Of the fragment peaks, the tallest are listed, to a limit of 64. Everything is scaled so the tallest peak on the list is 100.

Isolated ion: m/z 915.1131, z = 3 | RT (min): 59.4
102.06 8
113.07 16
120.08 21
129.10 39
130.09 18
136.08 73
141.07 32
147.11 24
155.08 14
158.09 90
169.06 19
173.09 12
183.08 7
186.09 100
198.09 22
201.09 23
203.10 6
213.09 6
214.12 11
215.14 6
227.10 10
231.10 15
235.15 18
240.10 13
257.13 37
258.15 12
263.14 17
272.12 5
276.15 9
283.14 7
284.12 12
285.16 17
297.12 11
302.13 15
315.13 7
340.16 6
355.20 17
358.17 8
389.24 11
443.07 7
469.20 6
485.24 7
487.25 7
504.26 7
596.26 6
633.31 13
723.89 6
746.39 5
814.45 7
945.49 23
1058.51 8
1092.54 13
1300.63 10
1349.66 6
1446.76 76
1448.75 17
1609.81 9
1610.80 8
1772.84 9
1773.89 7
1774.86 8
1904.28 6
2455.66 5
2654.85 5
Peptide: NAATEAEANVYYPEKFAQIEDLEK
P(correct): 99%
Modifications: none
Precursor mass error: +5.5 ppm
Fragment annotation: y(1) +K at 147.11; y(2) +E at 276.15; y(3) +L at 389.24; y(4) +D at 504.26; y(5) +E at 633.31; y(6) +I at 746.39; y(8) +AQ at 945.49; y(9) +F at 1092.54; y(12) +PEK at 1446.76; y(12)(2+) at 723.89; y(13) +Y at 1609.81; b(2) +NA at 186.09; b(3) +A at 257.13; b(4) +T at 358.17; y(1)-H2O at 129.10; y(1)-NH3 at 130.09; y(2)-H2O at 258.15; b(2)-NH3 at 169.06; b(3)-NH3 at 240.10; b(4)-H2O at 340.16; b(5)-H2O at 469.20; a(2) at 158.09; AT-H2O internal at 155.08; AT internal at 173.09; EA-H2O internal at 183.08; EA internal at 201.09; TE-CO internal at 203.10; TE-H2O internal at 213.09; NV internal at 214.12; PE internal at 227.10; TE internal at 231.10; VY-CO internal at 235.15; VY internal at 263.14; AEA internal at 272.12; ATE-H2O internal at 284.12; ANV internal at 285.16; EAN-H2O internal at 297.12; ATE internal at 302.13; EAN internal at 315.13; PEK internal at 355.20; imm(E) at 102.06; imm(F) at 120.08; imm(Y) at 136.08

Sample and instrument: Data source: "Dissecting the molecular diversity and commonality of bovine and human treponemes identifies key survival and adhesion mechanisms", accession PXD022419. Experimental condition: material: cell pellet. Enzyme: trypsin. The instrument used was Q Exactive.